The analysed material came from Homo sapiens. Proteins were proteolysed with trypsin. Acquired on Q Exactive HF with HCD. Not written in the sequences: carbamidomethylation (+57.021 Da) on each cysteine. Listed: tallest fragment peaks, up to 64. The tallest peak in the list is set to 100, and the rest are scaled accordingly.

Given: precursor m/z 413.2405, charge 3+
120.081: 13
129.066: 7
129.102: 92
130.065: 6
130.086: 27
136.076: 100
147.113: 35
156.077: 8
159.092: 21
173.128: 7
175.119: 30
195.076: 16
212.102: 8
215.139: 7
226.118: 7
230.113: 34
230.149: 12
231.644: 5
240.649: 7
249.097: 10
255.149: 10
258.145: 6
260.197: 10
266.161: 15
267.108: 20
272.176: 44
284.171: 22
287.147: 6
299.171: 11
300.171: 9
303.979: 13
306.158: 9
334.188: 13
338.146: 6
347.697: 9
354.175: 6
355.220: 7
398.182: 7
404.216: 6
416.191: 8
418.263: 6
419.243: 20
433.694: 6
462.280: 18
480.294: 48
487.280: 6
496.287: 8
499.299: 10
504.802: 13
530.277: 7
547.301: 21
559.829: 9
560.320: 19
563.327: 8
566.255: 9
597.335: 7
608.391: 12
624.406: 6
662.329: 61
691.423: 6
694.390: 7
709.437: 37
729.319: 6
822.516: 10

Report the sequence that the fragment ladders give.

The precursor sits at m/z 413.2405 with charge 3+, so the neutral mass is 1236.700 Da.

The y ions, taken from the C-terminus, build up from water plus a proton (19.018):
y1 147.113: +128.095 = K
y2 284.171: +137.058 = H
y4 480.294: +196.123 = possibly P + V (order not shown)
y5 608.391: +128.097 = K
y6 709.437: +101.046 = T
y7 822.516: +113.079 = L/I
Between the last y ion and the whole peptide (MH+): 415.19 = an unread stretch

In the b series, reading runs from the N-terminus and begins at a proton (1.007):
b2 230.113: +229.106 = possibly Q + T (order not shown)
b3 416.191: +186.078 = W

The steps fix <gap 229.106>WLTK<gap 196.123>HK, where a mass stands for residues that they leave open. L = Leu or Ile.

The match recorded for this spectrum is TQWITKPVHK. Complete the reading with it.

TQ accounts for the 229.106 gap (calc. 229.106).
PV accounts for the 196.123 gap (calc. 196.121).
Calculated mass 1236.698 Da; observed 1236.700 Da.

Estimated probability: 0.99
Peak identities:
129.102 y1-H2O
130.086 y1-NH3
147.113 y1
159.092 imm. W
212.102 b2-H2O
230.113 b2
240.649 y4++
266.161 y2-H2O
284.171 y2
334.188 int PVH
355.220 y6++
398.182 b3-H2O
416.191 b3
462.280 y4-H2O
480.294 y4
496.287 y8-NH3++
504.802 y8++
559.829 y9-H2O++
560.320 y9-NH3++
608.391 y5
691.423 y6-H2O
709.437 y6
822.516 y7